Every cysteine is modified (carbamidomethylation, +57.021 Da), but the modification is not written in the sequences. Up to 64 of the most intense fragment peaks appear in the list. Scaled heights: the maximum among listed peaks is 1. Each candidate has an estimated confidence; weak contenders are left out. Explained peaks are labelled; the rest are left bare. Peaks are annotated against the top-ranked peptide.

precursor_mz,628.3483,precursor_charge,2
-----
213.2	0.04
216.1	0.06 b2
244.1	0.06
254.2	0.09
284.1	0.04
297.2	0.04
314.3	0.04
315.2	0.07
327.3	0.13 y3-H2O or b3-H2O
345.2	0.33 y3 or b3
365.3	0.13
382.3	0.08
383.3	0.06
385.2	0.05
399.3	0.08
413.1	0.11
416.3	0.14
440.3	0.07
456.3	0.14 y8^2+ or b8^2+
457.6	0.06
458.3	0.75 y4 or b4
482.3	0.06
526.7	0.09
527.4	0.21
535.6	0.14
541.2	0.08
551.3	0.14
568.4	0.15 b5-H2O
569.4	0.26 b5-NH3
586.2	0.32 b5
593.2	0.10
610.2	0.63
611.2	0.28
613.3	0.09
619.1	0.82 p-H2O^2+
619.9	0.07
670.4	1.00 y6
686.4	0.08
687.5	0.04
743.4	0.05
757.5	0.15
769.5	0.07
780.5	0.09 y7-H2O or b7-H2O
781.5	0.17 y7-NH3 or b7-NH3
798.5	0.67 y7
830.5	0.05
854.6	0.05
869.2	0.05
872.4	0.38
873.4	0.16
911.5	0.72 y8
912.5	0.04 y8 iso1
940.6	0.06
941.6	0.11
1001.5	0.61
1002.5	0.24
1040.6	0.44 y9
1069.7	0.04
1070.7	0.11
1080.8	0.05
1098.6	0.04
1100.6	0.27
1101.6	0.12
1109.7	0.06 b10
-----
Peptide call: SKELQPDIPTK
Reliability: 0.99
Competing matches: none
Error: +0.1 ppm; Cleavages seen: 5 of 10; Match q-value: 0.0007; Protein match: Lipoyl synthase (lipA, A6QFD6); Species: Staphylococcus aureus; Measured neutral mass: 1254.682 Da; Stretches of unproven order: S1-K2, P6-T10

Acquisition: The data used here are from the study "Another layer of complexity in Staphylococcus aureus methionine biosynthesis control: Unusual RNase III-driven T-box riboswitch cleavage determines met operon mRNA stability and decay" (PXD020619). The biological material was derived from Staphylococcus aureus subsp. aureus str. Newman. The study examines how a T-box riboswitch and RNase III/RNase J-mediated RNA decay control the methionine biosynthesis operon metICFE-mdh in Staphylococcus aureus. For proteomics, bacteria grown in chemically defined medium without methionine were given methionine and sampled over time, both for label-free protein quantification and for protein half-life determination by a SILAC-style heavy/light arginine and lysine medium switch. Sample details: strain: Newman; material: cells; medium: chemically defined medium without methionine; treatment: methionine addition after methionine deprivation; dose: 10 mM methionine. The proteins underwent trypsin digestion. Fragment masses are of low resolution, good to about 0.5 m/z.